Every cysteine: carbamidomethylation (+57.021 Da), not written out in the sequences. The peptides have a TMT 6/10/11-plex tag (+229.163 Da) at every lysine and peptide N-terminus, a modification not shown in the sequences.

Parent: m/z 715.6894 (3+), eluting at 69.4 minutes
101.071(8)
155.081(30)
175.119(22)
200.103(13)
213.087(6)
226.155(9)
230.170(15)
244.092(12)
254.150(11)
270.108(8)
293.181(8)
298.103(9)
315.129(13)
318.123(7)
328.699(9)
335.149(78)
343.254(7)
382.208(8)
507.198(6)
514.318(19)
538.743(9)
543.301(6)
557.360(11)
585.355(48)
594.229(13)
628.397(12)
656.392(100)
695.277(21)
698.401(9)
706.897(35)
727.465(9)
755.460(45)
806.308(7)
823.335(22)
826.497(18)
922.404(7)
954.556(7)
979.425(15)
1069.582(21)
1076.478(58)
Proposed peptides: {"LGNAAVAQDPGVQTSGDCR": "confident"}
Chemical formula: C84[13C]4H146N27[15N]O32S
Mass error: -0.9 ppm
Explained intensity: 89%
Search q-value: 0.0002
Protein match: Terminal uridylyltransferase 7 (Tut7, Q5BLK4)
Residues: 672-690
Residues the ladder does not order: G2-N3, G16-D17
Interpreted peaks:
m/z 175.12: y_1
m/z 335.15: y_2
m/z 507.20: y_4
m/z 594.23: y_5
m/z 695.28: y_6
m/z 823.34: y_7
m/z 922.40: y_8
m/z 979.43: y_9
m/z 1076.48: y_10
m/z 538.74: y_10++
m/z 343.25: b_1
m/z 514.32: b_3
m/z 585.36: b_4
m/z 656.39: b_5
m/z 755.46: b_6
m/z 826.50: b_7
m/z 954.56: b_8
m/z 1069.58: b_9
m/z 318.12: y_2-NH3
m/z 806.31: y_7-NH3
m/z 557.36: a_4
m/z 628.40: a_5
m/z 727.47: a_6
m/z 155.08: internal-PG
m/z 200.10: internal-AQ
m/z 213.09: internal-DP
m/z 244.09: internal-QD
m/z 254.15: internal-PGV
m/z 270.11: internal-DPG
m/z 315.13: internal-AQD
m/z 382.21: internal-PGVQ
m/z 101.07: imm(Q)
m/z 230.17: intact tag

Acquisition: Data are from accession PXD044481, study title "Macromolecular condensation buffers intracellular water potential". The analysed material came from Mus musculus. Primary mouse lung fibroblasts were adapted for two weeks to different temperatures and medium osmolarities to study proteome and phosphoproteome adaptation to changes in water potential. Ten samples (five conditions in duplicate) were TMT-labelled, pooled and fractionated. Proteins were proteolysed with trypsin. Tandem mass spectra were obtained on Q Exactive by means of HCD fragmentation.